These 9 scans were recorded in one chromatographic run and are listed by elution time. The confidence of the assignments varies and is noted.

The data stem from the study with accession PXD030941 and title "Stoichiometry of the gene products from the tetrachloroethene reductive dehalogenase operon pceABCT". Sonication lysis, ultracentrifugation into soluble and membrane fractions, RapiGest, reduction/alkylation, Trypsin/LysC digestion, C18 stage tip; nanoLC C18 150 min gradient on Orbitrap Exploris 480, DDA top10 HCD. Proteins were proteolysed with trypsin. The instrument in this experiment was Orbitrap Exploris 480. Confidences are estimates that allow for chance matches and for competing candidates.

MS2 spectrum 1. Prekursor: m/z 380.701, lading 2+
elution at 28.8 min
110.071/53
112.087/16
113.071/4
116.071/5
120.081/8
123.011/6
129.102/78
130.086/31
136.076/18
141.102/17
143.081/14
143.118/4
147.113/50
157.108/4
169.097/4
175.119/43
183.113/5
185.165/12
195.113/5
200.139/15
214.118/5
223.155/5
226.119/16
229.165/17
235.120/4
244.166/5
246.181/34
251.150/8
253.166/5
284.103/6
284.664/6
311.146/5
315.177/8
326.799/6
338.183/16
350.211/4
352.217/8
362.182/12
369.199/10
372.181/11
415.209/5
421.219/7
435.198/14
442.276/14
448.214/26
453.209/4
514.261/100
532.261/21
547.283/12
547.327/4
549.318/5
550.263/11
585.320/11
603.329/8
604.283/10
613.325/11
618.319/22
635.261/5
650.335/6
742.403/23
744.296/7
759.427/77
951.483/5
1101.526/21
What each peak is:
- y1+, 175.119
- y4+, 448.214
- y5+, 547.283
- y6+, 618.319
- b2+, 143.081
- b3+, 214.118
- y1-H2O+, 157.108
- immonium R-NH3, 112.087
Candidate sequences:
1. AAAVSADR, probability 0.60
2. none of these, probability 0.40
Observed mass: 759.387 Da

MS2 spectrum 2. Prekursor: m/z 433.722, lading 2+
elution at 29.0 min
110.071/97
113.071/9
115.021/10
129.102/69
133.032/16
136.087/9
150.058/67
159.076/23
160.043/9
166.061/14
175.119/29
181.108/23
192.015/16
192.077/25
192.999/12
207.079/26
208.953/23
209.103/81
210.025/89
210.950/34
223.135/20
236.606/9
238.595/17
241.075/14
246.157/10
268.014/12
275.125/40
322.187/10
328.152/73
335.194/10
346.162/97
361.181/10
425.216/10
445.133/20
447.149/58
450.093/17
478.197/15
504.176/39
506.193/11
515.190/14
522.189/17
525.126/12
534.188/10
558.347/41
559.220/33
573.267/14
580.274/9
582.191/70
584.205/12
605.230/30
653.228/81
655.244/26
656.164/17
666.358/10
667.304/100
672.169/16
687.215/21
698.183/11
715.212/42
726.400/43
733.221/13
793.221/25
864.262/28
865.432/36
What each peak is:
- y1+, 175.119
- y2+, 322.187
- y4+, 580.274
- y5+, 667.304
- precursor-NH3++, 425.216
Candidate sequences:
1. AKSEEFR, probability 0.55
2. none of these, probability 0.45
Observed mass: 865.429 Da

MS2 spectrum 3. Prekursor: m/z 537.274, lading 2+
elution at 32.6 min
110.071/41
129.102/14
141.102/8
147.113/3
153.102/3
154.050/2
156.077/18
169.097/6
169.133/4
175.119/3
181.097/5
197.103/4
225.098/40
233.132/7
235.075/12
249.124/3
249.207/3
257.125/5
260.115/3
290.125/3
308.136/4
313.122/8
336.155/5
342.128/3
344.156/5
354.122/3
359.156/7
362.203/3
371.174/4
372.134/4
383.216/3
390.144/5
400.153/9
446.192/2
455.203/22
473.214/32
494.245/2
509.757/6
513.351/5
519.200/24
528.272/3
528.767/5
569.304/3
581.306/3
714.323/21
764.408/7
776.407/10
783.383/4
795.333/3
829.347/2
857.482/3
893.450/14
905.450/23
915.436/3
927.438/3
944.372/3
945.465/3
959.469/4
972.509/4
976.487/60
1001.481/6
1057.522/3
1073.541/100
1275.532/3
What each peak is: no ion series assigned
Candidate sequences: none found
Observed mass: 1072.533 Da

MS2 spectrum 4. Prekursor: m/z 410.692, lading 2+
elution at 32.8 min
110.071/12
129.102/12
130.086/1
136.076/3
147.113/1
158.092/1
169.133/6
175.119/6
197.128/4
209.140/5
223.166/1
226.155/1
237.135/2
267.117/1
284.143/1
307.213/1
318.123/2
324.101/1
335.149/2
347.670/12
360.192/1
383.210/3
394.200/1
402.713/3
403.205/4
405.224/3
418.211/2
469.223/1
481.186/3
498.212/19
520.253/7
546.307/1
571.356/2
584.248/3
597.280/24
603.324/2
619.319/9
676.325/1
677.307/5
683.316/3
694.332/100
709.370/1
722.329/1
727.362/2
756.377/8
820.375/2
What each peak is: no ion series assigned
Candidate sequences: unidentified
Observed mass: 819.369 Da

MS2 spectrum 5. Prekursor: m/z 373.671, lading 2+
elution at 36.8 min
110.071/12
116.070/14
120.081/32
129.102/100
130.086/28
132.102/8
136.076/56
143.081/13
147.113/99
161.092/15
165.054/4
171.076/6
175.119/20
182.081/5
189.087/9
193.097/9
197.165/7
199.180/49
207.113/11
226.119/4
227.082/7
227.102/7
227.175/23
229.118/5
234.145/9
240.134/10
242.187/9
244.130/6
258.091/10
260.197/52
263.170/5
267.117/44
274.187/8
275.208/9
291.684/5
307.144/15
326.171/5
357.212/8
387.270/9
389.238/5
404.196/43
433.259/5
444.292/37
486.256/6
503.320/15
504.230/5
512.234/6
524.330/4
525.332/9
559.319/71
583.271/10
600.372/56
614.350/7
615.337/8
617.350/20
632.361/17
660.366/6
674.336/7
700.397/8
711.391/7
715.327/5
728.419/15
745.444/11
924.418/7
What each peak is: no ion series assigned
Candidate sequences: no peptide assigned
Observed mass: 745.327 Da

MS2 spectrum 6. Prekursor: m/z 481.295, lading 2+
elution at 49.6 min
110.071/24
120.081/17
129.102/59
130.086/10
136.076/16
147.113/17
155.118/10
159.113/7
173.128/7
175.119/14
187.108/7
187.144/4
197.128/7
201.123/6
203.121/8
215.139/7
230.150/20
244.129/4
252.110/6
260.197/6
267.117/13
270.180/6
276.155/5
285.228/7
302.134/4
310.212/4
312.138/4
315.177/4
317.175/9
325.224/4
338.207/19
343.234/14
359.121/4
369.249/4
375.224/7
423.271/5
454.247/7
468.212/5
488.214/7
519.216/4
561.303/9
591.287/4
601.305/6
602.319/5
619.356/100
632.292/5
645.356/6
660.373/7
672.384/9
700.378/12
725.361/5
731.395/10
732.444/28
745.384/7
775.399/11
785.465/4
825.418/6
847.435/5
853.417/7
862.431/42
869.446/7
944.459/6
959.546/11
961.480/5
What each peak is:
- y1+, 175.119
- y5+, 619.356
- y6+, 732.444
- b2+, 230.150
- b3+, 343.234
- b5++, 270.180
- b3-H2O+, 325.224
- IPV internal, 310.212
- immonium F, 120.081
Candidate sequences:
1. TKIPVTFR, probability 0.40
2. none of these, probability 0.60
Observed mass: 960.575 Da
Likely also present: VSDVWVEK (2+), giving y1+ 147.113, b2+ 187.108, y2+ 276.155, b3+ 302.134, y3+ 375.224, y4+ 561.303, y5+ 660.373, y6+ 775.399, y7+ 862.431

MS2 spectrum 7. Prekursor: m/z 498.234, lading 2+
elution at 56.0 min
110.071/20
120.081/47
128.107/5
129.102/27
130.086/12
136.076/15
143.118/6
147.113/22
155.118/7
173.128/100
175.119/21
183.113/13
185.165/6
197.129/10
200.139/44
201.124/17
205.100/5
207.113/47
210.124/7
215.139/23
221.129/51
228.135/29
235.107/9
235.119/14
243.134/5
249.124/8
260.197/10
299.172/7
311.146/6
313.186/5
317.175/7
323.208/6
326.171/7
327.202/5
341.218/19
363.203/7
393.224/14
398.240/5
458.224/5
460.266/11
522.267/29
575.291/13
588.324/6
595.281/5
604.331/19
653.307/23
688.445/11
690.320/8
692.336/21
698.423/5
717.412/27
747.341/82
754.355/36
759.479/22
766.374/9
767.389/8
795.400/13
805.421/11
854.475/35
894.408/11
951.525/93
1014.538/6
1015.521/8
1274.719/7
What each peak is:
- y1+, 175.119
- y3+, 460.266
- y4+, 575.291
- y5+, 690.320
- y6+, 747.341
- y7+, 894.408
- b2+, 249.124
- a2+, 221.129
- immonium F, 120.081
Candidate sequences:
1. TFGDDVWR, probability 0.95
Formula: C45H62N12O14; Calculated mass: 994.4508 Da; Observed mass: 994.453 Da

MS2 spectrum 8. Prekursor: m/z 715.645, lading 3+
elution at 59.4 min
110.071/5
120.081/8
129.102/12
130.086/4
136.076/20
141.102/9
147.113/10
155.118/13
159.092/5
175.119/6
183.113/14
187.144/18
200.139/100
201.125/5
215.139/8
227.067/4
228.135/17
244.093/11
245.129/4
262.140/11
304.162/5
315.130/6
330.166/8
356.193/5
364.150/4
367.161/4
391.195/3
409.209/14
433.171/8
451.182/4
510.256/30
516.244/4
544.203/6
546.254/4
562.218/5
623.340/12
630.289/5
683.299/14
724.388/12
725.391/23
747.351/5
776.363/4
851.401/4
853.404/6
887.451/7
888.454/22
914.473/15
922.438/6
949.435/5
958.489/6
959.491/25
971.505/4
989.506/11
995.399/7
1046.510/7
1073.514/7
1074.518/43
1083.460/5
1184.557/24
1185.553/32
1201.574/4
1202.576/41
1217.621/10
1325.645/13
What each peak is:
- y1+, 175.119
- y2+, 304.162
- y3+, 391.195
- y5+, 683.299
- y7+, 853.404
- y9+, 1083.460
- b6+, 747.351
- immonium F, 120.081
- immonium Y, 136.076
- immonium W, 159.092
Candidate sequences:
1. C(cam)DKPFVWEDDGIYESER, probability 0.90
Formula: C94H133N23O33S; Calculated mass: 2143.9157 Da; Observed mass: 2143.913 Da
Likely also present: NIQDAYTITFDK (2+), giving y1+ 147.113, b2+ 228.135, y2+ 262.140, b3+ 356.193, y3+ 409.209, y4+ 510.256, y5+ 623.340, y6+ 724.388, y7+ 887.451, y8+ 958.489, y9+ 1073.514, y10+ 1201.574

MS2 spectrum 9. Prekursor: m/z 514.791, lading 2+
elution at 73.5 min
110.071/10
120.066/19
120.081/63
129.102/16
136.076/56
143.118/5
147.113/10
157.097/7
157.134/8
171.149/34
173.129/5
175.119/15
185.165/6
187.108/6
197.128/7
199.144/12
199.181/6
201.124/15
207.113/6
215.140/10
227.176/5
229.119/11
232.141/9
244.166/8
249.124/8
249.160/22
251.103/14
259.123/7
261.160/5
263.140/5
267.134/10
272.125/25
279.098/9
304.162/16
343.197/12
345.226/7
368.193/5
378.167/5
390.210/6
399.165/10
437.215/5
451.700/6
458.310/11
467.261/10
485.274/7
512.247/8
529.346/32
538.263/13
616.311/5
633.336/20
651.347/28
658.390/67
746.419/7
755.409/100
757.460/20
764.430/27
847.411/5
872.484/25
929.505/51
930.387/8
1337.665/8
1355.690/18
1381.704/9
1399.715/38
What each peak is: no ion series assigned
Candidate sequences: unknown
Observed mass: 1027.567 Da